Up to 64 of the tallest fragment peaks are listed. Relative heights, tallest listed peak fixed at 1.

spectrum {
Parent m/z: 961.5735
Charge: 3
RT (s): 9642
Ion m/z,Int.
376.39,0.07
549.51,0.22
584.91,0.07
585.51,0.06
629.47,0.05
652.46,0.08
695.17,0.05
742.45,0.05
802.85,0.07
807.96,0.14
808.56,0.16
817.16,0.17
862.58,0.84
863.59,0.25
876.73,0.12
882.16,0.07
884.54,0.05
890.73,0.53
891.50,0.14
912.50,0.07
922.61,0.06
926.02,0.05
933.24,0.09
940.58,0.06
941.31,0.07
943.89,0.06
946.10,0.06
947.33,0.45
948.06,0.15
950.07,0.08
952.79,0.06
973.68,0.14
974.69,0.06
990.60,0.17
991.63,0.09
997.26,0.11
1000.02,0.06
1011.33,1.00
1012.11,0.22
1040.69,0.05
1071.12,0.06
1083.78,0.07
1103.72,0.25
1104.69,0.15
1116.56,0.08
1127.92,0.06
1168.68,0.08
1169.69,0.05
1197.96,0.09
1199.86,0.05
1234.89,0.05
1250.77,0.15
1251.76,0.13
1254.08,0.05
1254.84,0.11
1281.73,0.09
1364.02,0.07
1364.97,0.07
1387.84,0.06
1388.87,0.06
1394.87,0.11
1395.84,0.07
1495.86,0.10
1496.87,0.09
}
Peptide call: [+229.1629]-WNVLGLQGALLTHFLQPIYLK[+229.1629]
Certainty: 0.99
Mods: a TMT 6/10/11-plex tag on the N-terminus and a TMT 6/10/11-plex tag on K21; Calculated mass: 2881.6988 Da; Error: -0.0 ppm; Matched intensity: 71%; Protein match: Double-stranded RNA-specific adenosine deaminase (ADAR, P55265); Neutral mass: 2881.699 Da; Order not shown by the fragments: W1-V3, G5-L6, P17-I18
Interpreted peaks: 376.39 (y1), 549.51 (b8++), 629.47 (b3), 652.46 (y3), 742.45 (b4), 807.96 (b13-H2O++), 817.16 (b13++), 862.58 (y5), 863.59 (y5 iso1), 890.73 (b14++), 912.50 (b6), 947.33 (b15++), 973.68 (y6-NH3), 974.69 (y6-NH3 iso1), 990.60 (y6), 991.63 (y6 iso1), 1011.33 (b16++), 1040.69 (b7), 1071.12 (y17++), 1103.72 (y7), 1104.69 (y7 iso1), 1127.92 (y18++), 1168.68 (b9), 1169.69 (b9 iso1), 1197.96 (b19++), 1250.77 (y8), 1251.76 (y8 iso1), 1281.73 (b10), 1387.84 (y9), 1388.87 (y9 iso1), 1394.87 (b11), 1395.84 (b11 iso1), 1495.86 (b12), 1496.87 (b12 iso1)

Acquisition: The origin of the sample is Homo sapiens. For digestion, trypsin was used. Acquisition: CID on Orbitrap Fusion Lumos. Fragment m/z values are accurate only to about 0.5.